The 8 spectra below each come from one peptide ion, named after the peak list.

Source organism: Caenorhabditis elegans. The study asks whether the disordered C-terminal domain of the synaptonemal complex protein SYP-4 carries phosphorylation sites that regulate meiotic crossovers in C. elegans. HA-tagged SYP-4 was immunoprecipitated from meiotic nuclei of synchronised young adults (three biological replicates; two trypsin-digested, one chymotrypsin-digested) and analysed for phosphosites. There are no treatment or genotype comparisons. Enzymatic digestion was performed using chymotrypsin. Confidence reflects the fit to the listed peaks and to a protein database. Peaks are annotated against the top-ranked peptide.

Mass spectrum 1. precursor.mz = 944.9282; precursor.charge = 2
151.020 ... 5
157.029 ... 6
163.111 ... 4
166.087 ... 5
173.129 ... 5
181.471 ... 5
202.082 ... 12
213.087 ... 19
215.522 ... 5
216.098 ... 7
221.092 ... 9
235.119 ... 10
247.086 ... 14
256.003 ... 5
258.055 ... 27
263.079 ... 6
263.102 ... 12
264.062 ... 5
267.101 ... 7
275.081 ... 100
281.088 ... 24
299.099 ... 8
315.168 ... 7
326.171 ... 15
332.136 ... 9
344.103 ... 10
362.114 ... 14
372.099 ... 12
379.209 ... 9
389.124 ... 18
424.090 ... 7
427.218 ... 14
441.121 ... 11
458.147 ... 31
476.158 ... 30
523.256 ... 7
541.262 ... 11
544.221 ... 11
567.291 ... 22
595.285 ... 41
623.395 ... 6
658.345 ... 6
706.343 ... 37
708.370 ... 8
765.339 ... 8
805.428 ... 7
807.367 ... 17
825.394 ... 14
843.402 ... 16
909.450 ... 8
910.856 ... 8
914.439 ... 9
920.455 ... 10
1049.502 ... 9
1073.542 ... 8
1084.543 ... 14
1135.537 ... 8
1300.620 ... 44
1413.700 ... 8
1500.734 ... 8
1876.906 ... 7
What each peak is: {"b2": 275.08, "y12": 1300.62, "y6": 706.34, "b4-18": 458.15, "b4": 476.16, "b2-17": 258.06, "internal-PD": 213.09, "b3": 389.12, "y7": 843.40, "internal-PDL": 326.17, "internal-C(+57.02)NS": 362.11, "a2": 247.09, "y7-18": 825.39, "internal-PDLT": 427.22, "y10": 1084.54, "internal-NS": 202.08, "y2-17": 263.10, "b3-17": 372.10, "internal-PDLTN": 541.26, "internal-HP": 235.12, "internal-C(+57.02)NS-18": 344.10, "internal-GLAH": 379.21, "y8": 914.44, "y14": 1500.73, "y13": 1413.70, "internal-NSI": 315.17, "internal-TN": 216.10, "y1": 166.09}
Putative peptide: NC(+57.02)NSISEGLAHPDLTNF (0.99)
Theoretical neutral mass: 1887.8421 Da
Order not shown by the fragments: N1-C2, S6-E7, G8-L9, P12-N16

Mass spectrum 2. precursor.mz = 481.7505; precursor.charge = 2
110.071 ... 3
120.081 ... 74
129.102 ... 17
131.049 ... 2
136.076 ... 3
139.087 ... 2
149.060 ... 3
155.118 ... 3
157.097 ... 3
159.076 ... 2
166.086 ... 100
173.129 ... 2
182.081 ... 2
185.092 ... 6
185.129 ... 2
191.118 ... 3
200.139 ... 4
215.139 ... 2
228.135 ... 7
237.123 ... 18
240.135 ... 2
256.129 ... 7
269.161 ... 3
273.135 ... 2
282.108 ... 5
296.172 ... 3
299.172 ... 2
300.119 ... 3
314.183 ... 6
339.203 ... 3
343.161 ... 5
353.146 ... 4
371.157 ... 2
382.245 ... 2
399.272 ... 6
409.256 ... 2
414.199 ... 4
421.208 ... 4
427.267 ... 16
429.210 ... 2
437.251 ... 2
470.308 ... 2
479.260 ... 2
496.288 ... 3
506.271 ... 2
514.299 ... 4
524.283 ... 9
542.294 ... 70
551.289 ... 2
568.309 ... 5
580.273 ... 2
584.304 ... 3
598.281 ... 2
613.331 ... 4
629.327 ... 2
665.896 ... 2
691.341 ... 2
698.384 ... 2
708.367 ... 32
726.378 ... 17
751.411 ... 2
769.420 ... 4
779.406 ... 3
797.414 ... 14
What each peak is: {"y1": 166.09, "Imm-F": 120.08, "b5": 542.29, "b7-18": 708.37, "y2": 237.12, "b7": 726.38, "b4": 427.27, "b8": 797.41, "b5-18": 524.28, "internal-PSA": 256.13, "internal-NL": 228.14, "internal-PS": 185.09, "a4": 399.27, "b3": 314.18, "internal-NLD": 343.16, "internal-DPS-18": 282.11, "b2": 200.14, "a8": 769.42, "a5": 514.30, "y4": 421.21, "internal-ANLD": 414.20, "internal-PS-28": 157.10, "internal-DPS": 300.12, "b3-18": 296.17, "b8-18": 779.41, "internal-SA": 159.08, "b4-18": 409.26, "internal-ANL": 299.17, "internal-DPSA": 371.16, "a7": 698.38}
Putative peptide: KANLDPSAF (0.99)
Theoretical neutral mass: 961.4869 Da
Order not shown by the fragments: K1-A2, P6-S7

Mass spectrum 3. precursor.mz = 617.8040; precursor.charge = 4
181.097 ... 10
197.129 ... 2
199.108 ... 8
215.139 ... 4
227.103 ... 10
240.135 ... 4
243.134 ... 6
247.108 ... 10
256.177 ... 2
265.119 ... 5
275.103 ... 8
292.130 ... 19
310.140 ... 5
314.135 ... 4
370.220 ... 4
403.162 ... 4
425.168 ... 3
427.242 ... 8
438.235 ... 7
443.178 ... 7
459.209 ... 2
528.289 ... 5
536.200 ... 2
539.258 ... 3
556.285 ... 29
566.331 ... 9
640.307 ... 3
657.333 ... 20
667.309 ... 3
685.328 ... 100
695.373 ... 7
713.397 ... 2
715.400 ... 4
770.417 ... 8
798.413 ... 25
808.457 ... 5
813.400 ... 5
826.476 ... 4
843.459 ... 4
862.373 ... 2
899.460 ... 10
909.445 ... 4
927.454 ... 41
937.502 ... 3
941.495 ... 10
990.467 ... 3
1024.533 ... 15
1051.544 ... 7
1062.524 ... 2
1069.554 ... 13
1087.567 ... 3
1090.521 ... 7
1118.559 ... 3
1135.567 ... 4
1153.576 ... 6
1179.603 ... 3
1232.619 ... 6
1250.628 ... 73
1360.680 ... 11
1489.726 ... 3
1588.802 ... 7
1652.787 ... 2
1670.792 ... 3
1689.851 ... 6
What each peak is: {"b6": 685.33, "y10": 1250.63, "b8": 927.45, "b5": 556.29, "b7": 798.41, "a6": 657.33, "y2-18": 292.13, "y8": 1024.53, "y11-18": 1360.68, "a8": 899.46, "internal-PE": 227.10, "y4": 566.33, "b4": 427.24, "a7": 770.42, "internal-PE-28": 199.11, "internal-PESE": 443.18, "y5": 695.37, "y3": 438.24, "b9": 1090.52, "internal-EI": 243.13, "y9": 1153.58, "y10-18": 1232.62, "a5": 528.29, "y6": 808.46, "y2": 310.14, "internal-PES": 314.14, "b8-18": 909.45, "b3": 370.22, "y9-18": 1135.57, "internal-EI-28": 215.14, "b5-17": 539.26, "y7": 937.50, "y13": 1670.79, "a9": 1062.52, "y13-18": 1652.79, "internal-ESEI": 459.21, "b2": 256.18}
Putative peptide: RVNGEEIEYQPESEIEKKQY (0.99)
Theoretical neutral mass: 2467.1867 Da
Order not shown by the fragments: R1-V2, Q19-Y20

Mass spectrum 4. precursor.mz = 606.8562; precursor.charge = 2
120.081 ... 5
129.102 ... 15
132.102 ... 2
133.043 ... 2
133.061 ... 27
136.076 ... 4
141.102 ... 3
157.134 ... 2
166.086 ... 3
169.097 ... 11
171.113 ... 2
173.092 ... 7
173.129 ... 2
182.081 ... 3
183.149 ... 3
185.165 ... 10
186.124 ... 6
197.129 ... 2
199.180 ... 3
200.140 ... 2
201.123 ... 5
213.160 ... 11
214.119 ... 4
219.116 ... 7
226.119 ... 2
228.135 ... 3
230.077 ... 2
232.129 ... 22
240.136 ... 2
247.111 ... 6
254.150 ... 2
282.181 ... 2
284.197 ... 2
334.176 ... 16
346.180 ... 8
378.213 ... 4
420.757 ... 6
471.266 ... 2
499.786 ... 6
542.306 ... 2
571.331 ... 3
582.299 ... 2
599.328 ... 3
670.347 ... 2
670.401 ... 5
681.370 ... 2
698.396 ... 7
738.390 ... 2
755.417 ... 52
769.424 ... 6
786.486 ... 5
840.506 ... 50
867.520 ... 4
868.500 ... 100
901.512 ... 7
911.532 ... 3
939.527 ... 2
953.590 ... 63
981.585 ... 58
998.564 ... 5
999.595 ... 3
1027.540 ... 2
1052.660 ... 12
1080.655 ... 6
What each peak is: {"b9": 868.50, "a10": 953.59, "b10": 981.59, "b8": 755.42, "a9": 840.51, "y1": 133.06, "y2": 232.13, "a11": 1052.66, "internal-IV": 213.16, "internal-IV-28": 185.17, "b7": 698.40, "b11": 1080.66, "a2": 186.12, "internal-VT": 201.12, "a7": 670.40, "b2": 214.12, "b8^2": 378.21, "a6": 571.33, "b6": 599.33, "internal-GAV": 228.14, "y10": 999.60, "internal-GII": 284.20, "b8-17": 738.39, "internal-AV": 171.11, "b6-17": 582.30, "b4": 471.27, "internal-VT-28": 173.13, "b7-17": 681.37}
Putative peptide: NVTRGAVGIIVN (0.98)
Theoretical neutral mass: 1211.6986 Da
Order not shown by the fragments: N1-V2, T3-R4, G5-A6

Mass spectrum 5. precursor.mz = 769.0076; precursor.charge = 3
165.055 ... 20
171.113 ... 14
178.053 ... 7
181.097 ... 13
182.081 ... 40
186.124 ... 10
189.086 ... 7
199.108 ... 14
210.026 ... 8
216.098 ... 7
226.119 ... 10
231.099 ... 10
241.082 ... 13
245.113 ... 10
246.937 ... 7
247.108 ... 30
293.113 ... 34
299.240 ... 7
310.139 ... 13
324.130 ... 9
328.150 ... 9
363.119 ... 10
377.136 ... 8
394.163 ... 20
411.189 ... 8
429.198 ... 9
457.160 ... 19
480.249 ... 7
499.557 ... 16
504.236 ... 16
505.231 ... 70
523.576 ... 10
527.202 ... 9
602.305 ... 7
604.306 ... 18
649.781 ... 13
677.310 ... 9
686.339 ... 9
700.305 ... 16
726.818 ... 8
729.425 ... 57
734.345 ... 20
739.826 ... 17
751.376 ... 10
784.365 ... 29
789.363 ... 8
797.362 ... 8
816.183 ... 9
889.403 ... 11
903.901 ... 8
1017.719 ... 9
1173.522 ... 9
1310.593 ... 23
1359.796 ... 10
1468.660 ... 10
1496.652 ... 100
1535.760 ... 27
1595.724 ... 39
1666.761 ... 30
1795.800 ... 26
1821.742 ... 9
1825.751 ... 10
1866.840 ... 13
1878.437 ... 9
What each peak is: {"b14": 1496.65, "y1": 182.08, "b15": 1595.72, "y2-18": 293.11, "b16": 1666.76, "b17": 1795.80, "b12": 1310.59, "b14-18^2": 739.83, "b2": 199.11, "a2": 171.11, "b2-18": 181.10, "b3-18": 310.14, "b18": 1866.84, "b17-18^2": 889.40, "internal-TE": 231.10, "a14": 1468.66, "b11": 1173.52, "b3": 328.15, "internal-HAD": 324.13, "b6": 686.34, "b4": 429.20, "b7-18": 797.36, "b4-18": 411.19, "b15-18^2": 789.36}
Putative peptide: PTETEKEETGAHADVAEAQEY (0.99)
Theoretical neutral mass: 2304.0030 Da
Order not shown by the fragments: P1-T2, E5-K6, E7-A11, A13-D14, Q19-E20

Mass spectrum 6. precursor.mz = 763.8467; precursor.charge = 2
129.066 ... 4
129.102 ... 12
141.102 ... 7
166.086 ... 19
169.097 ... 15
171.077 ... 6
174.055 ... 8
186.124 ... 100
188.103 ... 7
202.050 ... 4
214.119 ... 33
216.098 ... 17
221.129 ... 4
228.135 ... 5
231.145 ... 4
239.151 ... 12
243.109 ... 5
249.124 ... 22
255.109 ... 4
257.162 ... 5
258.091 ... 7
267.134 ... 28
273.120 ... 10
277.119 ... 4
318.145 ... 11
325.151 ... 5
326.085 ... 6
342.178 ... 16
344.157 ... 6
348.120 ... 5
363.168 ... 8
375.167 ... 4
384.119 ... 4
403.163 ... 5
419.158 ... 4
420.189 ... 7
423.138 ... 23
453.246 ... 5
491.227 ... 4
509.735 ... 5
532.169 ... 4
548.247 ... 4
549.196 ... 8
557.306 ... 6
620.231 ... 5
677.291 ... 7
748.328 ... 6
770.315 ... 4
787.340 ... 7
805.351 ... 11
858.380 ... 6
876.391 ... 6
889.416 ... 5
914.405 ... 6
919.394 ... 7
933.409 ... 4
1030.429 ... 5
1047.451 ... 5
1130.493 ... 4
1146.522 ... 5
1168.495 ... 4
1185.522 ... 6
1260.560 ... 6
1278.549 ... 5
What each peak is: {"a2": 186.12, "b2": 214.12, "y2": 267.13, "y2-18": 249.12, "y1": 166.09, "internal-NT": 216.10, "b3": 342.18, "internal-GNT": 273.12, "y3-18": 363.17, "internal-SNW(+31.99)E": 549.20, "y4-18": 420.19, "internal-NT-28": 188.10, "b11": 1260.56, "b5": 557.31, "internal-AGNT": 344.16, "y10": 1185.52, "b3-17": 325.15, "internal-W(+31.99)E": 348.12, "b8^2": 509.74, "b10": 1146.52, "internal-AGN": 243.11, "b4-17": 453.25, "internal-QK": 257.16, "internal-VQ": 228.14, "b7": 889.42, "internal-W(+31.99)EA": 419.16, "y5-18": 491.23, "internal-GNT-18": 255.11, "y10-17": 1168.50, "internal-AG": 129.07, "internal-KSNW(+31.99)": 548.25}
Putative peptide: NVQKSNW(+31.99)EAGNTF (0.85)
Theoretical neutral mass: 1525.6797 Da
Order not shown by the fragments: N1-V2, K4-S5, N6-W7, A9-G10

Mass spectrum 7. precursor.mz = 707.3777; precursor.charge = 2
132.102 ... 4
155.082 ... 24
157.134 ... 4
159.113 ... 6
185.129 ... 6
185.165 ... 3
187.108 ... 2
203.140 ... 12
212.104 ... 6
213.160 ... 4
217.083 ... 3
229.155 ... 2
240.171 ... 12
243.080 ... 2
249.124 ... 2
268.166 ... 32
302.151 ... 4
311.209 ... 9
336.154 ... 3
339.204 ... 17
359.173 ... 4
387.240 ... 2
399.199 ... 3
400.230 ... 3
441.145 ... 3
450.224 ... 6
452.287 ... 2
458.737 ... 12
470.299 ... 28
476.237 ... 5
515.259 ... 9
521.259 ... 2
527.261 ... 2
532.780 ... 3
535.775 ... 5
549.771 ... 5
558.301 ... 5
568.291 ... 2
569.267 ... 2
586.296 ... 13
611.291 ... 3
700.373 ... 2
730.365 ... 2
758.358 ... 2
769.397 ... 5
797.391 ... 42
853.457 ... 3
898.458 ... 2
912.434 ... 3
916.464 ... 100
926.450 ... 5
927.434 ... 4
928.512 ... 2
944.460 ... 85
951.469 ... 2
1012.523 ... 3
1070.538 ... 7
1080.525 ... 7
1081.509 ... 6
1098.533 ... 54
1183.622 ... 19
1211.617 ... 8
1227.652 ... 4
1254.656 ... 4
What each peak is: {"a9": 916.46, "b9": 944.46, "b11": 1098.53, "b8": 797.39, "internal-PGL": 268.17, "y5": 470.30, "internal-PG": 155.08, "a12": 1183.62, "internal-PGLA": 339.20, "b6": 586.30, "y2": 203.14, "b5": 515.26, "b12": 1211.62, "a11": 1070.54, "b11-18": 1080.53, "a2": 159.11, "y2-18": 185.13, "b11-17": 1081.51, "internal-PN": 212.10, "a6": 558.30, "b11^2": 549.77, "b9-18": 926.45, "a8": 769.40, "y1": 132.10, "y12": 1227.65, "internal-PNF": 359.17, "b9-17": 927.43, "internal-FPG": 302.15, "b8^2": 399.20, "b4": 400.23, "b10^2": 521.26, "b2": 187.11, "b6-17": 569.27, "b6-18": 568.29}
Putative peptide: SVGRDAPNFPGLAL (0.99)
Theoretical neutral mass: 1412.7412 Da
Order not shown by the fragments: S1-V2, G3-R4, P7-N8

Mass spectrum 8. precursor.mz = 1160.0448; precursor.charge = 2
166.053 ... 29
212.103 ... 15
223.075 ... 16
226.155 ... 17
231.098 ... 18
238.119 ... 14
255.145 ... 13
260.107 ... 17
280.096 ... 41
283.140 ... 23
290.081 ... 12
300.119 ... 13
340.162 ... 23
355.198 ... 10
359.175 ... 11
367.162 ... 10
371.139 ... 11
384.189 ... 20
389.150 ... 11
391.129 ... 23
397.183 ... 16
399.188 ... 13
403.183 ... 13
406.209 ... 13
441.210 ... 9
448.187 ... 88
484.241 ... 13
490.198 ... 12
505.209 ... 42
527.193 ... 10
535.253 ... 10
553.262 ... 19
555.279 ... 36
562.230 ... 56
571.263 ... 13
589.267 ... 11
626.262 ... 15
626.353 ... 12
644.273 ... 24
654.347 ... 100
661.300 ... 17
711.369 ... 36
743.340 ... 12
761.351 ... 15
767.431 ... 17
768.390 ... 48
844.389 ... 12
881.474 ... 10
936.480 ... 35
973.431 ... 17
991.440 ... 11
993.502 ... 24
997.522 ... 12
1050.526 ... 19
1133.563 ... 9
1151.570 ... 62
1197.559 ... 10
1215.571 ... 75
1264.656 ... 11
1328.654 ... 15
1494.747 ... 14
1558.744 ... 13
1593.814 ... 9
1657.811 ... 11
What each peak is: {"internal-PKEEAV": 654.35, "y5": 448.19, "y13": 1215.57, "y13-64": 1151.57, "y7": 562.23, "y6": 505.21, "y3": 280.10, "internal-PKEEA": 555.28, "y1": 166.05, "b6-18": 644.27, "internal-GGPA": 283.14, "internal-TEC(+57.02)": 391.13, "y5-64": 384.19, "b9-18": 973.43, "y8": 661.30, "y2": 223.08, "y14": 1328.65, "b7": 761.35, "internal-GGP": 212.10, "y16-64": 1494.75, "y16": 1558.74, "internal-PKEE": 484.24, "b4": 403.18, "internal-TEC(+57.02)V": 490.20, "b7-18": 743.34, "b8-18": 844.39, "internal-C(+57.02)VV": 359.18, "b9": 991.44, "internal-EC(+57.02)V": 389.15, "y14-64": 1264.66, "internal-EC(+57.02)V-18": 371.14, "y17": 1657.81, "internal-PKE": 355.20, "y13-18": 1197.56, "y17-64": 1593.81, "y6-64": 441.21}
Putative peptide: ATTEC(+57.02)VVTEIPKEEAVGGPAGGM(+15.99) (0.99)
Theoretical neutral mass: 2318.0770 Da
Order not shown by the fragments: A1-E4, C5-V6, T8-E9, P11-A15, P19-A20